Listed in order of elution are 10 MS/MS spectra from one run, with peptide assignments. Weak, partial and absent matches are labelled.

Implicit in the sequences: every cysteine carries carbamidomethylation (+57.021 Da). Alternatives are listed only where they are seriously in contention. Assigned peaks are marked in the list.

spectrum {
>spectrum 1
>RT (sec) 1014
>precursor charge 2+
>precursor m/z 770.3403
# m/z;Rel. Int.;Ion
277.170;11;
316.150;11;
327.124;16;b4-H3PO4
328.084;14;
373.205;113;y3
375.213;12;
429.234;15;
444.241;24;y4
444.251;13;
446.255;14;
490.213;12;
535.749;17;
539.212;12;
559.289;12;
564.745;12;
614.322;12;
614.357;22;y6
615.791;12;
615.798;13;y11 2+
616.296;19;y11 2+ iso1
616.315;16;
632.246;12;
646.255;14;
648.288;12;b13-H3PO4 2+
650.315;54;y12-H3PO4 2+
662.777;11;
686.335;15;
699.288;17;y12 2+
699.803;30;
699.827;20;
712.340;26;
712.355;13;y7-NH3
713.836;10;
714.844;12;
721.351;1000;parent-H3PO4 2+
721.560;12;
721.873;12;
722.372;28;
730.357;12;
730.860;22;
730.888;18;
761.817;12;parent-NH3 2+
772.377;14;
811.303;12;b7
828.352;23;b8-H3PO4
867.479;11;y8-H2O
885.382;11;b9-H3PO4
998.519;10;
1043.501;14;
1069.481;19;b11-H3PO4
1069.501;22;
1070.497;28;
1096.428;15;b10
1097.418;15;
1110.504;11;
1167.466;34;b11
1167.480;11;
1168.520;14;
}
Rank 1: AAS(+79.97)DTERDGLAPEK
P(correct): 0.98
Cleavages seen: 6 of 13
From protein: Arginine/serine-rich coiled-coil protein 2 (RSRC2, Q7L4I2)
Taxon: Homo sapiens

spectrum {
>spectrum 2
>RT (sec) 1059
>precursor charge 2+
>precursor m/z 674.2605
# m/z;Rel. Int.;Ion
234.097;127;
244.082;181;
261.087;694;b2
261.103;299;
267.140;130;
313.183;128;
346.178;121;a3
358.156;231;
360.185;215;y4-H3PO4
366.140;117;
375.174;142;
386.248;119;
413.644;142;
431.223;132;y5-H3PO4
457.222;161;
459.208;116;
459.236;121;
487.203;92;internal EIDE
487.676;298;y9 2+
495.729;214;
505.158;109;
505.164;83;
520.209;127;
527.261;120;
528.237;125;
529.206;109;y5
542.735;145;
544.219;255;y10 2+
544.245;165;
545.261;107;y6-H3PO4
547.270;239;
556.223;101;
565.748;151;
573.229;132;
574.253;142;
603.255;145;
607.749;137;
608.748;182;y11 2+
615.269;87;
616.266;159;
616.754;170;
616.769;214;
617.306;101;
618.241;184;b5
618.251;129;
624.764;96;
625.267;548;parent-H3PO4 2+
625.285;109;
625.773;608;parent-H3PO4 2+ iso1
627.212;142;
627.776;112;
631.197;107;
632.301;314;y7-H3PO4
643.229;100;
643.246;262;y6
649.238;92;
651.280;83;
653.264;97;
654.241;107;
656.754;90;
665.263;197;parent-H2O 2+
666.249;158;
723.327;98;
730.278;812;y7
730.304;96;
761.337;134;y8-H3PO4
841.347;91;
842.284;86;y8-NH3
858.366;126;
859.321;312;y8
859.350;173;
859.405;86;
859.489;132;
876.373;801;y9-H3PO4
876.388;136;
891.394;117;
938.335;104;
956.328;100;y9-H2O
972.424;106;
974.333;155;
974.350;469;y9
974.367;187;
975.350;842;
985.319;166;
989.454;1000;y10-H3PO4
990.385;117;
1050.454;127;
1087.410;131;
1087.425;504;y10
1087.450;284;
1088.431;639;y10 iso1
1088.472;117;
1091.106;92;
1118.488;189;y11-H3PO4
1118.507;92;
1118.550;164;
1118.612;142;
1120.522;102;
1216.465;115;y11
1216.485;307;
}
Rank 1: MEIDESNAGSS(+79.97)K
P(correct): 0.50
Alternative assignments: MEIDESNAGS(+79.97)SK [0.45]
From protein: Zinc fingers and homeoboxes protein 1 (ZHX1, Q9UKY1)
Taxon: Homo sapiens

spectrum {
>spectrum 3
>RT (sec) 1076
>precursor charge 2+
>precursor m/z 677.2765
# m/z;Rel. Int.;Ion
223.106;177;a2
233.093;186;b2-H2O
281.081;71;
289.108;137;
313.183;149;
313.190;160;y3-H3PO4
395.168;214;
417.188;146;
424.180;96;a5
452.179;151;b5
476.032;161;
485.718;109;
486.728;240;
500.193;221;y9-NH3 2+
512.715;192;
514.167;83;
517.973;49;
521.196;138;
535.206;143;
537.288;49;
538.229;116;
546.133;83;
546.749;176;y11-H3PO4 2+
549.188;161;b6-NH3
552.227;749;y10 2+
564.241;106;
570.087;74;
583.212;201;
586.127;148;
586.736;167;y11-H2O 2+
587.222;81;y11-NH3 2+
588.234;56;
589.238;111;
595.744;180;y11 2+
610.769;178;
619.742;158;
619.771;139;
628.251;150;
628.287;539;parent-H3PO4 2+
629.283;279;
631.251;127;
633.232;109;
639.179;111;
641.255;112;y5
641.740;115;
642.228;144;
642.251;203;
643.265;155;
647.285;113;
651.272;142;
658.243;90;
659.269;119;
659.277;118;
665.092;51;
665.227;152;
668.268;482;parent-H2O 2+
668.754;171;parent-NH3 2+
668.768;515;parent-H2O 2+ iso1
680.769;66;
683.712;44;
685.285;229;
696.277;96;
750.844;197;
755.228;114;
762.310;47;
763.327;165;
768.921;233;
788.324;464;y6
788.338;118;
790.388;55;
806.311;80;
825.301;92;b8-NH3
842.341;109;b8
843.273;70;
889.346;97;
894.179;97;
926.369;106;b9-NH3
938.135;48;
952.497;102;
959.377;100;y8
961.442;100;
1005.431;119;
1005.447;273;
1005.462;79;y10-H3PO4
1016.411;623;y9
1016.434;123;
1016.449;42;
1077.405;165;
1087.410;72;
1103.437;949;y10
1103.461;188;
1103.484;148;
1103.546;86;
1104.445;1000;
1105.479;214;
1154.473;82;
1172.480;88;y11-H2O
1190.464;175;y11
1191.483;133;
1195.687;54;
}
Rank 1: YSSGGNFETPS(+79.97)K
P(correct): 0.55
Alternative assignments: YSSGGNFET(+79.97)PSK [0.45]
From protein: Occludin (OCLN, Q16625)
Taxon: Homo sapiens

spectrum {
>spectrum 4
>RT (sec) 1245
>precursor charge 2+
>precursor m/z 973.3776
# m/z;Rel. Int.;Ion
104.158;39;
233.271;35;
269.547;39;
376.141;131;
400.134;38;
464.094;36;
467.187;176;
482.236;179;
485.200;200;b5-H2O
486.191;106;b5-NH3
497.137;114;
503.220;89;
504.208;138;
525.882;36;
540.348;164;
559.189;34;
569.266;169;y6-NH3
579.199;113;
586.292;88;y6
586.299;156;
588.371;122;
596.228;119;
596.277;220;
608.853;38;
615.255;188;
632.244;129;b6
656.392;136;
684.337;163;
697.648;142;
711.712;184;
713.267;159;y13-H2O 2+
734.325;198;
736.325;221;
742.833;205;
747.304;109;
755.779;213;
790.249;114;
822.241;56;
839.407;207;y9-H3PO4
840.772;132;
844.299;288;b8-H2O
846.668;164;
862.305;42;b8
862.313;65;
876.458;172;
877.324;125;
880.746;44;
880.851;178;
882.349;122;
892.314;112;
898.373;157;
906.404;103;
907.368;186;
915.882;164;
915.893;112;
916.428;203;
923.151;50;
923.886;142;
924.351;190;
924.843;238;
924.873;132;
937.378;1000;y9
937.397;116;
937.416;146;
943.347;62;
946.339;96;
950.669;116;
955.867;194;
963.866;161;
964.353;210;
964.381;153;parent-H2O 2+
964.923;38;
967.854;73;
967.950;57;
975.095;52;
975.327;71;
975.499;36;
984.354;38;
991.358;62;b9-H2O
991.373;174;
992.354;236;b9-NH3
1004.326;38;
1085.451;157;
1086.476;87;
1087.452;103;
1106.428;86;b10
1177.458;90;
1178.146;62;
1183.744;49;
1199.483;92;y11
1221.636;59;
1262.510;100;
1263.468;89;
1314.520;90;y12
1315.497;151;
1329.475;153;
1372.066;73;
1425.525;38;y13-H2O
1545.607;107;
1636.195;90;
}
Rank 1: EGNTTEDDFPSS(+79.97)PGNGNK
P(correct): 0.75
Alternative assignments: EGNTTEDDFPS(+79.97)SPGNGNK [0.10]
From protein: Pre-mRNA-splicing regulator WTAP (WTAP, Q15007)
Taxon: Homo sapiens

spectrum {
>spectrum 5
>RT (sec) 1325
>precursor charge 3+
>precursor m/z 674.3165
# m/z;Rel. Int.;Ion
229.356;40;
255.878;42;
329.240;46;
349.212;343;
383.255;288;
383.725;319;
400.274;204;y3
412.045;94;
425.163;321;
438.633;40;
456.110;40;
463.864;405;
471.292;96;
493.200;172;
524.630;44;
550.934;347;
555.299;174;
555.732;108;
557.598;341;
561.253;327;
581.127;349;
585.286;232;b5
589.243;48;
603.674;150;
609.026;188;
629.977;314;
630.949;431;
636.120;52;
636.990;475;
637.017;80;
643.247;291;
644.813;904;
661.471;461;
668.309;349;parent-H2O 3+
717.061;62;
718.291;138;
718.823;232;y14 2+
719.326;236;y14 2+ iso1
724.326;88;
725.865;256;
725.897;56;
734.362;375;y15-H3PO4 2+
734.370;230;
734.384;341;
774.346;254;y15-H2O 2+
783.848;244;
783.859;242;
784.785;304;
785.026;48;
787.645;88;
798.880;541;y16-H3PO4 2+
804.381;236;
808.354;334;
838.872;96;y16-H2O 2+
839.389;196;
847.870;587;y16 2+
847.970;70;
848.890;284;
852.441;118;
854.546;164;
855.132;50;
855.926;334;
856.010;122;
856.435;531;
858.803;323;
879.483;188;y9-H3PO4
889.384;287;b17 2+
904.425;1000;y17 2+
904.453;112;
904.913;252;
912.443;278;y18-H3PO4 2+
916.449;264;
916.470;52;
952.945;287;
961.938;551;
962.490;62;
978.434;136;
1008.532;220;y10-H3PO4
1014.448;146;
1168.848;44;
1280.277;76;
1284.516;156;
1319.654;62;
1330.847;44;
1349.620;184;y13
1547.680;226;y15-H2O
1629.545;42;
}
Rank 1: VNLEESSGVENS(+79.97)PAGARPK
P(correct): 0.98
Cleavages seen: 6 of 18
From protein: Sec1 family domain-containing protein 1 (SCFD1, Q8WVM8)
Taxon: Homo sapiens

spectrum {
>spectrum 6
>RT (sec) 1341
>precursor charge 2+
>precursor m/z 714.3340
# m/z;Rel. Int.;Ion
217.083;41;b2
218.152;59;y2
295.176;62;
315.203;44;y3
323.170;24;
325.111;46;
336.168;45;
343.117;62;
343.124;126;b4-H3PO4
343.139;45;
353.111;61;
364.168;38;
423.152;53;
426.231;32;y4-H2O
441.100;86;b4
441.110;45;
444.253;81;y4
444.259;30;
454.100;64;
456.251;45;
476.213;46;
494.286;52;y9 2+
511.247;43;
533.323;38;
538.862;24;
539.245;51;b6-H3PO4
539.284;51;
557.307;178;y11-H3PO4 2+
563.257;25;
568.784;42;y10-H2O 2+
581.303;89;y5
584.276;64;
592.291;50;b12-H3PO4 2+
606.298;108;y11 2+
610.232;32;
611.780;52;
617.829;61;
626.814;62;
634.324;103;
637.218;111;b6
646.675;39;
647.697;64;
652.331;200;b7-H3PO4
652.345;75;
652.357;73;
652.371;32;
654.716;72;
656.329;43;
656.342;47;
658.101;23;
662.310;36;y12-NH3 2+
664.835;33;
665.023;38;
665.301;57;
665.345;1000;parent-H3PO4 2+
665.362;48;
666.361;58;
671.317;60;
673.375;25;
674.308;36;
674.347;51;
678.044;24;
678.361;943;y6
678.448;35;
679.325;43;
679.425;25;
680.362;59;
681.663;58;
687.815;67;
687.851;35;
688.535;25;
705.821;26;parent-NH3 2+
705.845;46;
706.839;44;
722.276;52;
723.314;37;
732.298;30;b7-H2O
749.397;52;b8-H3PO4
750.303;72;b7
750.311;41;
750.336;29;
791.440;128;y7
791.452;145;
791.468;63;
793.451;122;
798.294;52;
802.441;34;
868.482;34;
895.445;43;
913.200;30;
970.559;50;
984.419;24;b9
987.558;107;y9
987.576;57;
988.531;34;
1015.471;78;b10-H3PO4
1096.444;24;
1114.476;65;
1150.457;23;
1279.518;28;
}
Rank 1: SEGS(+79.97)PVLPHEPAK
P(correct): 0.99
Cleavages seen: 8 of 12
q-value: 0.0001
From protein: TRAF2 and NCK-interacting protein kinase (TNIK, Q9UKE5)
Taxon: Homo sapiens

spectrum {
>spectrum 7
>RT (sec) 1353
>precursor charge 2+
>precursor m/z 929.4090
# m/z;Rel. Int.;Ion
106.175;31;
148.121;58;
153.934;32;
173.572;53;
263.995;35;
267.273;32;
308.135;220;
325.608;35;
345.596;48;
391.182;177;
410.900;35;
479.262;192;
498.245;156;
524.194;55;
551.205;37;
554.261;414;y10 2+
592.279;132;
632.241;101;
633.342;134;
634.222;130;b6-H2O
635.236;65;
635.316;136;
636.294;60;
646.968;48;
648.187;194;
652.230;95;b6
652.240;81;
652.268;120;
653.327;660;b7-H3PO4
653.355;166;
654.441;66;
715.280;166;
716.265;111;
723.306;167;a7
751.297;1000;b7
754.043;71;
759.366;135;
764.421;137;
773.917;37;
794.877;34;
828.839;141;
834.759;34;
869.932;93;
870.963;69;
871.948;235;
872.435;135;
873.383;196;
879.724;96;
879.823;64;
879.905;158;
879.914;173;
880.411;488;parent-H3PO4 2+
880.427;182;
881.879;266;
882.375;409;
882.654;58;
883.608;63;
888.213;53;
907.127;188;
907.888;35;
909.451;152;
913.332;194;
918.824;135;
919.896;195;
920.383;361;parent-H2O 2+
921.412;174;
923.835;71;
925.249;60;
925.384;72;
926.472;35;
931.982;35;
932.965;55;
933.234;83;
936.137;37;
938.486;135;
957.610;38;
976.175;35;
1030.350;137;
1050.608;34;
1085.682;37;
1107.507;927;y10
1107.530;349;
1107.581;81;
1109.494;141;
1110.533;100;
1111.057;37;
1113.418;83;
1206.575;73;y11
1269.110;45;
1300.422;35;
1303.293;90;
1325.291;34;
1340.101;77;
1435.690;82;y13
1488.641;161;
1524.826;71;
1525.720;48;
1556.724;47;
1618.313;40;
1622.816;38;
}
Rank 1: S(+79.97)PASTQVPCSSTTAEVR
P(correct): 0.55

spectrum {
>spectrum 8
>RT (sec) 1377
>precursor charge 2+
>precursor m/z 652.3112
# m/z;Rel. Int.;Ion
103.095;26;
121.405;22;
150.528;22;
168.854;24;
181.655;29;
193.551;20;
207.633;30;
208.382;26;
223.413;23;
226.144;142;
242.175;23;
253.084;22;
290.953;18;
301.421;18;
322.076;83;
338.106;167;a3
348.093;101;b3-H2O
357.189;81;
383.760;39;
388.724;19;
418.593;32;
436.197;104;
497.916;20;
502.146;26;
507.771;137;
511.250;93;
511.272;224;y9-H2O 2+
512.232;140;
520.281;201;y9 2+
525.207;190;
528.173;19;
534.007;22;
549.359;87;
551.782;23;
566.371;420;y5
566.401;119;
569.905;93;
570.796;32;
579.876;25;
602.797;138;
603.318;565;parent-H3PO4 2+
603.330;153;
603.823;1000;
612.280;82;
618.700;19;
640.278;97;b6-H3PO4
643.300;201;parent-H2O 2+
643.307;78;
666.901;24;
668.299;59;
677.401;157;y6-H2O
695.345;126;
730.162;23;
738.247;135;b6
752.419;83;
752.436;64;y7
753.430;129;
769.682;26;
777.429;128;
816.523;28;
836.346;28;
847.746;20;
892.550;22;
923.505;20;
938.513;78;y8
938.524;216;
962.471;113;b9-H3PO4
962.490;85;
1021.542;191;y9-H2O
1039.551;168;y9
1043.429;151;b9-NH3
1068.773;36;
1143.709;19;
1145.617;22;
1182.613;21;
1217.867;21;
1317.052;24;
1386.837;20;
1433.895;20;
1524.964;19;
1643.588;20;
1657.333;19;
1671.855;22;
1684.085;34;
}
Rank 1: S(+79.97)PTWGEPPKPK
P(correct): 0.99
Cleavages seen: 4 of 10
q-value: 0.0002
From protein: Trinucleotide repeat-containing gene 6C protein (TNRC6C, Q9HCJ0)
Taxon: Homo sapiens

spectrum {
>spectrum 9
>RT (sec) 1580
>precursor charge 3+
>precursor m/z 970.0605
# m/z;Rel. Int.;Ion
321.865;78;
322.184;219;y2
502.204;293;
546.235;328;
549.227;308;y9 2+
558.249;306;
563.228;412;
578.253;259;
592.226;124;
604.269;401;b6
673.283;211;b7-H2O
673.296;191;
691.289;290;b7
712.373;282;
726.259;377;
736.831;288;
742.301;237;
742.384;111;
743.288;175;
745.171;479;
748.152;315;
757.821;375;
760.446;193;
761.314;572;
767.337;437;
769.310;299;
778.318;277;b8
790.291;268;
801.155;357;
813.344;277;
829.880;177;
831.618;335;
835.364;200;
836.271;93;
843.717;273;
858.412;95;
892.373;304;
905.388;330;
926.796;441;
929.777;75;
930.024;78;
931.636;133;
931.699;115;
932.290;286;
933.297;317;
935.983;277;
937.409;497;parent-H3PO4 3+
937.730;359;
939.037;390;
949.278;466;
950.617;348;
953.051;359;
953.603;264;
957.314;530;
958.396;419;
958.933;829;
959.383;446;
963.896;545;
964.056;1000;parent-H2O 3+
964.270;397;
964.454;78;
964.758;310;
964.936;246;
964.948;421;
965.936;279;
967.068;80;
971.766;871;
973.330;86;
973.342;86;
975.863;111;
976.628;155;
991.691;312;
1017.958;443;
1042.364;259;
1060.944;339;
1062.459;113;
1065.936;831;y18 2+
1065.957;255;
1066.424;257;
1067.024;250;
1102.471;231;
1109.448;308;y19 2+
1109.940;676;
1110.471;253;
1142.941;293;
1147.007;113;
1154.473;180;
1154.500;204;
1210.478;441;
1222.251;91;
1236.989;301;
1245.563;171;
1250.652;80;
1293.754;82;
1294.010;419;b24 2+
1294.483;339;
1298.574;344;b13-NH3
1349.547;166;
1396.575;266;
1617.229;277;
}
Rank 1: VDSSTNSSPSPQQSES(+79.97)LS(+79.97)PAHTSDFR
P(correct): 0.20
Alternative assignments: VDSSTNSSPSPQQS(+79.97)ESLS(+79.97)PAHTSDFR [0.10]; VDSSTNSSPS(+79.97)PQQSESLS(+79.97)PAHTSDFR [0.10]

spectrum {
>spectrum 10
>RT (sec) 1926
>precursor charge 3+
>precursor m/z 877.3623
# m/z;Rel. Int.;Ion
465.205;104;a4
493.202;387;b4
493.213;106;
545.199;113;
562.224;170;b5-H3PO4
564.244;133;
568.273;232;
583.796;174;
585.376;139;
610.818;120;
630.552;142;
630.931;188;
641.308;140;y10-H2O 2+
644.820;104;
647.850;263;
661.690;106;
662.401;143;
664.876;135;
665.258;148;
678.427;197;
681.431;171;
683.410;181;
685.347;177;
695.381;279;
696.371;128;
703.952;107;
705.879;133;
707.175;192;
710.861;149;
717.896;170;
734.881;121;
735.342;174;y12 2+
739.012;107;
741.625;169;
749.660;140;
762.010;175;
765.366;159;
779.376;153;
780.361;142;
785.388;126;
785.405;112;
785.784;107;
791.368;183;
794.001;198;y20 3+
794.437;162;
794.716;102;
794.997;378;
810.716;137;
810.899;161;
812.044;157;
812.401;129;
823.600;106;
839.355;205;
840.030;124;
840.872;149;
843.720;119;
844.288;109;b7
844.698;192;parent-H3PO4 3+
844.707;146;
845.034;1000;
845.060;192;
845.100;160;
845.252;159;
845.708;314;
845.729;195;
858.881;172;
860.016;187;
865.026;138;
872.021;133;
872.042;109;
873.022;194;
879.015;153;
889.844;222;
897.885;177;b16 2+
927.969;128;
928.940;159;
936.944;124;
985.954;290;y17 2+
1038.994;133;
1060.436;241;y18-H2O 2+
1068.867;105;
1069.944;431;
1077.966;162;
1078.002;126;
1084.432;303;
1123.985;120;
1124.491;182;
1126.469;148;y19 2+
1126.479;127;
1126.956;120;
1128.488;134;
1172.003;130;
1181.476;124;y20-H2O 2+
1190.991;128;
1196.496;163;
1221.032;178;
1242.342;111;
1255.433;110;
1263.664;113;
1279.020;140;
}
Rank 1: SYQNS(+79.97)PSSDDGIRPLPEY(+79.97)STEK
P(correct): 0.30
Alternative assignments: SYQNS(+79.97)PSS(+79.97)DDGIRPLPEYSTEK [0.15]; SYQNS(+79.97)PSSDDGIRPLPEYS(+79.97)TEK [0.10]; SYQNS(+79.97)PS(+79.97)SDDGIRPLPEYSTEK [0.05]

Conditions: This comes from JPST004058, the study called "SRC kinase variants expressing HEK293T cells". Species of origin: Homo sapiens. Recorded for this sample: strain: HEK293T; material: cell lysate; extract: TiO2 phosphopeptide enrichment; genotype: GFP only (control). Digestion of the proteins employed trypsin.